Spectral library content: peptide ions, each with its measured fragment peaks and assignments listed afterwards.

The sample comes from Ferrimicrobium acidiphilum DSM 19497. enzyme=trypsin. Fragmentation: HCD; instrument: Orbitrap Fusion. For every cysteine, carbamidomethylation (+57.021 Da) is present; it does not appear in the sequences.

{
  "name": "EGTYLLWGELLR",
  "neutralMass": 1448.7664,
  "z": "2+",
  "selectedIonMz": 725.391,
  "mass": [135.820,136.075,147.113,175.118,195.127,237.121,270.107,277.157,288.119,387.168,401.288,405.177,415.159,423.188,433.172,451.184,497.954,518.262,519.254,536.274,546.257,564.267,587.353,592.301,640.953,649.356,659.344,677.360,705.378,720.047,773.432,785.807,804.437,812.905,834.824,886.515,933.497,999.597,1004.523,1071.542,1162.660],
  "RelativeIntensity": [2,7,3,6,3,3,5,4,7,4,5,12,4,4,16,4,3,8,5,8,20,8,52,4,3,5,9,5,5,3,100,5,5,4,4,80,7,38,6,4,17],
  "label": ["","Y immonium","","y1","","","b3-H2O","int. YL","b3","","y3","","","a4","b4-H2O","b4","","","","a5","b5-H2O","b5","y5","","","a6","b6-H2O","b6","","","y6","","","","","y7","","y8","","","y9"]
}
How sure: very high, 99%

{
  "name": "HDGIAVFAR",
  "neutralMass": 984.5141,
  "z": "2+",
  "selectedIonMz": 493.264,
  "mass": [110.071,113.847,120.081,127.088,129.102,132.434,138.066,144.665,173.393,175.119,181.108,193.607,215.140,235.082,243.135,253.094,272.149,292.106,310.115,372.230,377.194,393.225,393.710,395.206,406.189,423.200,436.752,446.234,453.753,484.262,543.293,563.332,566.298,591.328,637.338,676.413,726.427,733.438,743.452,787.429,803.409,829.474,830.469,848.466,848.650,858.456],
  "RelativeIntensity": [65,2,5,2,4,2,6,3,20,17,8,3,7,4,13,52,11,5,7,25,3,5,4,8,5,11,5,6,4,26,14,28,4,4,7,9,8,94,7,4,3,3,5,100,5,6],
  "label": ["H immonium","","F immonium","","","","","","","y1","","","","b2-H2O","","b2","","b3-H2O","b3","","","y3","","a4","","b4","","","","parent-H2O^2+","","y5","","","","y6","","y7","","","","","","y8","",""]
}
How sure: very high, 99%

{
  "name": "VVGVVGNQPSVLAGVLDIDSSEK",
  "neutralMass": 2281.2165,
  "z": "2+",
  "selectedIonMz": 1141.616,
  "mass": [173.405,180.640,256.167,327.239,355.234,382.177,399.201,450.220,454.302,527.435,555.292,565.251,581.348,608.343,625.369,626.365,637.325,642.391,654.361,678.334,703.908,720.386,736.403,737.396,753.428,762.449,793.362,829.961,906.447,915.470,964.508,970.501,1005.515,1012.474,1018.095,1034.540,1042.560,1043.059,1062.535,1080.574,1132.615,1133.586,1150.654,1198.565,1220.707,1246.656,1314.695,1345.742,1346.723,1349.708,1412.689,1432.751,1433.786,1490.847,1511.765,1529.810,1640.846,1657.877,1675.864,1771.916,1772.941,1828.928,1829.933,1928.010],
  "RelativeIntensity": [35,4,11,11,25,4,6,6,7,3,6,12,4,7,5,5,5,6,6,9,6,6,21,4,27,5,13,4,20,7,16,4,4,25,4,5,5,8,22,4,6,38,4,6,5,24,4,4,5,4,5,4,7,5,4,100,9,9,17,9,8,24,30,10],
  "label": ["","","b3","a4","b4","","int. VGNQ","y4","b5","","","y5","","b7-NH3","b7","","","","","y6","","","b8-NH3","","b8","","y7","","y8","","y19^2+","","y9","","","","y21^2+","y21^2+ iso1","y10","","parent-H2O^2+","y11","","","b13","y12","","y13","","","","y14","","","","y15","y16-NH3","y16","","y17","","y18","y18 iso1","y19"]
}
How sure: very high, 99%

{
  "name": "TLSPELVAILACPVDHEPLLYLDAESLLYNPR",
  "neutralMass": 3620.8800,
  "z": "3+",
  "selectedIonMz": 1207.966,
  "mass": [156.977,187.144,215.140,215.544,227.104,272.173,277.434,299.619,302.170,386.217,424.466,487.852,526.293,549.282,557.022,623.355,641.357,662.366,710.415,722.410,740.422,742.401,775.455,793.433,811.453,823.499,862.481,906.531,924.532,948.416,991.521,1037.620,1059.567,1062.560,1080.065,1107.892,1108.653,1130.066,1177.602,1197.567,1257.626,1263.891,1290.664,1292.658,1293.141,1349.685,1406.239,1441.749,1443.687,1453.746,1454.731,1491.279,1547.808,1548.334,1612.359,1612.838,1660.858,1661.375,1704.379,1776.959,1777.940],
  "RelativeIntensity": [6,18,14,8,11,28,7,7,16,15,9,8,10,25,8,19,14,30,14,20,14,9,15,12,9,10,39,12,23,10,20,19,10,29,10,10,12,11,82,9,51,12,30,12,74,74,48,100,12,39,27,56,19,27,13,16,21,74,23,31,19],
  "label": ["","a2","b2","","int. PE","y2","","","b3","y3","","","","y4","","","b6","y5","","b7-H2O","b7","","y6","b8-H2O","b8","","y7","b9-H2O","b9","","y8","b10","","y9","","","b11","","y10","","y21^2+","","y11","","y22^2+","y23^2+","y24^2+","y25^2+","","y12","","y26^2+","y27^2+","","y28^2+","","y29^2+","","y30^2+","y15",""]
}
How sure: very high, 99%

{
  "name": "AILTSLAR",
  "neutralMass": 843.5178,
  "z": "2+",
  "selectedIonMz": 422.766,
  "mass": [157.134,173.382,173.400,175.119,185.129,187.144,199.181,215.139,229.129,246.156,284.162,298.213,312.693,321.701,330.705,359.241,378.243,446.272,503.293,529.312,530.296,547.320,557.305,642.394,660.404,773.477],
  "RelativeIntensity": [62,1,6,4,30,3,1,5,1,2,1,3,1,4,1,3,2,23,1,1,1,55,3,9,100,1],
  "label": ["a2","","","y1","b2","int. LT-CO","","int. LT","y2-NH3","y2","","b3","","y6-H2O^2+","y6^2+","y3","y7-H2O^2+","y4","","y5-H2O","y5-NH3","y5","","y6-H2O","y6",""]
}
How sure: very high, 99%